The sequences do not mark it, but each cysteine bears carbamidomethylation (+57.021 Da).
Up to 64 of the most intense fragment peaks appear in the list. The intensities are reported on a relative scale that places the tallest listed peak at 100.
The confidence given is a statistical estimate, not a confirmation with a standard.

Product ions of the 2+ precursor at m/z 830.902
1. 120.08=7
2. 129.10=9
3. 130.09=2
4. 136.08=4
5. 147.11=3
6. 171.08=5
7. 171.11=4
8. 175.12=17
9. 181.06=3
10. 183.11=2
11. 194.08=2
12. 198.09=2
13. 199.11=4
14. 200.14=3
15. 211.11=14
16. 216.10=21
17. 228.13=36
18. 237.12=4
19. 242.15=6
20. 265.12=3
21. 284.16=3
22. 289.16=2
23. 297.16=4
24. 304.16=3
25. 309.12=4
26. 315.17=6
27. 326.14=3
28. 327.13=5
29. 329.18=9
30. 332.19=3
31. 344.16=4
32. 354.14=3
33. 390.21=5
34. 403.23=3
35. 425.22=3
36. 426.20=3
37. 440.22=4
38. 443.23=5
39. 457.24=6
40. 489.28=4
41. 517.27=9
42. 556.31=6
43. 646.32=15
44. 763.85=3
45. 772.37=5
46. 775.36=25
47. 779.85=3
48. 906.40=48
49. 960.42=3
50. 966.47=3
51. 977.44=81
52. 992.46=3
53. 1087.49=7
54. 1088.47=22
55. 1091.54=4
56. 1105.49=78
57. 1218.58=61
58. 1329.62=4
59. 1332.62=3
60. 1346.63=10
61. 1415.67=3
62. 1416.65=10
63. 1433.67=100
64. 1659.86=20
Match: VQSQLQAMQ(deam)ENVER, very high
Chemical formula: C67H113N21O26S
Explained intensity: 83%
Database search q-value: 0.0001
Protein match: Laminin subunit alpha-5 (LAMA5, O15230)
Residues: 2646-2659
Organism: Homo sapiens
Measured neutral mass: 1659.789 Da
Assigned peaks: 1433.67 = y12, 977.44 = y8, 1105.49 = y9, 1218.58 = y10, 906.40 = y7, 228.13 = b2, 775.36 = y6, 1088.47 = y9-17, 216.10 = internal-QS, 175.12 = y1, 646.32 = y5, 211.11 = b2-17, 1416.65 = y12-17, 1346.63 = y11, 517.27 = y4, 329.18 = internal-SQL, 1087.49 = y9-18, 315.17 = b3, 457.24 = internal-QSQL, 242.15 = internal-QL, 556.31 = b5, 772.37 = y13-18(2+), 443.23 = b4, 297.16 = b3-18, 1329.62 = y11-17, 344.16 = internal-QSQ, 304.16 = y2, 425.22 = b4-18, 403.23 = y3, 326.14 = internal-QSQ-18, 960.42 = y8-17, 200.14 = a2, 198.09 = internal-QS-18

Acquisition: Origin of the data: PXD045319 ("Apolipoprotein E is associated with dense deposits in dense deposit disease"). Organism(s): Homo sapiens. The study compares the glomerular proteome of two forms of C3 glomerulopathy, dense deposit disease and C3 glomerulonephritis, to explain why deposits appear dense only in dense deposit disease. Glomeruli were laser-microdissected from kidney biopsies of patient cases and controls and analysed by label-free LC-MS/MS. Sample conditions: material: laser-microdissected glomeruli (FFPE kidney biopsy). The proteins had been digested by trypsin.